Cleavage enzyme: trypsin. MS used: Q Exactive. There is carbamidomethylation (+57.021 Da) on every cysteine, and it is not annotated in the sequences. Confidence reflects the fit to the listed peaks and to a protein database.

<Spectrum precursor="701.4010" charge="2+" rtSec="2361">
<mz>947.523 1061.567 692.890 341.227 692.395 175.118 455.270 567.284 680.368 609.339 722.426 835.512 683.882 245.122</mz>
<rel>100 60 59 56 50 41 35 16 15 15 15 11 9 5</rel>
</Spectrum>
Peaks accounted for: 175.118 y1, 245.122 y2-NH3, 341.227 b3, 455.270 b4, 567.284 y5, 609.339 b6, 680.368 y6, 692.395 precursor-H2O++, 692.890 precursor-NH3++, 722.426 b7, 835.512 b8, 947.523 y9, 1061.567 y10
Putative peptide: LARNPGLIASFSR (prob. 0.99)
PTMs: none | Molecular formula: C62H104N20O17 | Precursor error: -1.0 ppm | Matched intensity: 98% | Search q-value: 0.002 | Measured neutral mass: 1400.787 Da | Stretches of unproven order: L1-R3, P5-G6, A9-S12